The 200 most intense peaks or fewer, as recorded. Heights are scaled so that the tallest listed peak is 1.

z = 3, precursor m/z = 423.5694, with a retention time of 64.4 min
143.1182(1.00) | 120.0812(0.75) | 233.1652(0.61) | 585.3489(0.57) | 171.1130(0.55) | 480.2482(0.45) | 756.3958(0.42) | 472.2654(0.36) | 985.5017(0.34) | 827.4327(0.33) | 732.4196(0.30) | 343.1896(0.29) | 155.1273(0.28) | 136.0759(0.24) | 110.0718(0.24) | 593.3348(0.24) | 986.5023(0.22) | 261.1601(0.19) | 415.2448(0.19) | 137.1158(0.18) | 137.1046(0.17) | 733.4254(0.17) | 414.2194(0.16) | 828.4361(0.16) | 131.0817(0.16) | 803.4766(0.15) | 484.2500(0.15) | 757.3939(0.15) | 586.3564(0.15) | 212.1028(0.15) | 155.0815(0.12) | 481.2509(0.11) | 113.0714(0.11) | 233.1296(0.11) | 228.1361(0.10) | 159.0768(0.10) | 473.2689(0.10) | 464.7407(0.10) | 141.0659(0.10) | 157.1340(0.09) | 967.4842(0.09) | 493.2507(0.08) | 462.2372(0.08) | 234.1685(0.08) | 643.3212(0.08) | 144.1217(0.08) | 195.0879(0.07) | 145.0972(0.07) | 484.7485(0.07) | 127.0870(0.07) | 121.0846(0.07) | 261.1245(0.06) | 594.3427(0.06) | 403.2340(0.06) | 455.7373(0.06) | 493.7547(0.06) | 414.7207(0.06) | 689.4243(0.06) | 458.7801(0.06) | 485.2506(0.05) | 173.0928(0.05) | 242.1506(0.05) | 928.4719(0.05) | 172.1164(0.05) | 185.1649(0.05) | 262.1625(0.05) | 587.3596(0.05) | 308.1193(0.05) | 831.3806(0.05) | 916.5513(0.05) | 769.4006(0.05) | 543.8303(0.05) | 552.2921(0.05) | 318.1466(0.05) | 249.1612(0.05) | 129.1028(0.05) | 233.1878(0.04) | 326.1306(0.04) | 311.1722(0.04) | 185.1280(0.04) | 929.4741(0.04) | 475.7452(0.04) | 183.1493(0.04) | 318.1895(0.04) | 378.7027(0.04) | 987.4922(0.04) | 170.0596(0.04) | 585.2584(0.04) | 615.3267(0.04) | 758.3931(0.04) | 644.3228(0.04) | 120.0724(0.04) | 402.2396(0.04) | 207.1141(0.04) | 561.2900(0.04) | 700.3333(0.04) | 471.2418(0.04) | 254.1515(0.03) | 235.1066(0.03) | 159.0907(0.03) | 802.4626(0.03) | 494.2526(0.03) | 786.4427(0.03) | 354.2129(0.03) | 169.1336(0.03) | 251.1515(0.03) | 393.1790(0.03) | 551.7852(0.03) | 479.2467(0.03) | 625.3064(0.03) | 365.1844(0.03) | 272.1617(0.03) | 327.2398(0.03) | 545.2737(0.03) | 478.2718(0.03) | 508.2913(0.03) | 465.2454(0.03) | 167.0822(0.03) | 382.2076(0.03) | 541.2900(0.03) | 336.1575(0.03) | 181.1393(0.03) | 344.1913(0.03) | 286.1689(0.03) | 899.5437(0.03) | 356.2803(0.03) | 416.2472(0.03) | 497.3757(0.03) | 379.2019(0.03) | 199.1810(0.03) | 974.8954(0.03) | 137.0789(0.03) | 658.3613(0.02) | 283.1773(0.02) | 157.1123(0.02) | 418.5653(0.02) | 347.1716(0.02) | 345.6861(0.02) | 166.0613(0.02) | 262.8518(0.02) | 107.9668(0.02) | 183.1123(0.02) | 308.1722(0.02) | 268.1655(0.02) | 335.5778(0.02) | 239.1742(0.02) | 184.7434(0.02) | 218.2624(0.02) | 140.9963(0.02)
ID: LGLGTAYIHGMK(+8.01) (very high)
Modified residues: a heavy SILAC label on K12
Calculated monoisotopic mass: 1267.6838 Da
Cleavages seen: 10 of 11
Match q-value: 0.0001
Protein: Dolichol-phosphate mannosyltransferase subunit 1 (DPM1, O60762)
Position in protein: 96-107
Protein's organism: Homo sapiens
Stretches of unproven order: L1-G2
Fragment assignments:
- y1, 155.1273
- y2, 286.1689
- y3, 343.1896
- y4, 480.2482
- y5, 593.3348
- y6, 756.3958
- y6(2+), 378.7027
- y7, 827.4327
- y7(2+), 414.2194
- y8, 928.4719
- y8(2+), 464.7407
- y9, 985.5017
- y9(2+), 493.2507
- b2, 171.1130
- y1-18, 137.1158
- y4-18, 462.2372
- y8-18(2+), 455.7373
- y9-18, 967.4842
- y9-18(2+), 484.2500
- b7-18, 658.3613
- a2, 143.1182
- GT-28 internal, 131.0817
- GT-18 internal, 141.0659
- TA-28 internal, 145.0972
- TA-18 internal, 155.0815
- GT internal, 159.0768
- TA internal, 173.0928
- HG internal, 195.0879
- AY-28 internal, 207.1141
- GLG internal, 228.1361
- AY internal, 235.1066
- IH internal, 251.1515
- LGT-18 internal, 254.1515
- LGT internal, 272.1617
- IHG internal, 308.1722
- TAY-18 internal, 318.1466
- HGM internal, 326.1306
- TAY internal, 336.1575
- GTAY internal, 393.1790
- AYIH internal, 485.2506
- immonium H, 110.0718
- immonium Y, 136.0759
- immonium Y isotope, 137.0789
- a2 isotope, 144.1217
- b2 isotope, 172.1164
- y3 isotope, 344.1913
- y6(2+) isotope, 379.2019
- y7(2+) isotope, 414.7207
- y8(2+) isotope, 465.2454
- y4 isotope, 481.2509
- y9-18(2+) isotope, 484.7485
- y9(2+) isotope, 493.7547
- y9(2+) 2nd isotope, 494.2526
- y5 isotope, 594.3427
- y6 isotope, 757.3939
- y6 2nd isotope, 758.3931
- y7 isotope, 828.4361
- y8 isotope, 929.4741
- y9 isotope, 986.5023

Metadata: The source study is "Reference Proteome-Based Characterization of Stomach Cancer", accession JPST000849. This sample is of Homo sapiens origin. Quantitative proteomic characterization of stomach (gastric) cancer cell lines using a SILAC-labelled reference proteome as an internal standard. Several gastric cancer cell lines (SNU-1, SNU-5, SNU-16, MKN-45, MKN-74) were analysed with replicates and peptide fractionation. The enzyme used for digestion was trypsin. Setup: Q Exactive, HCD.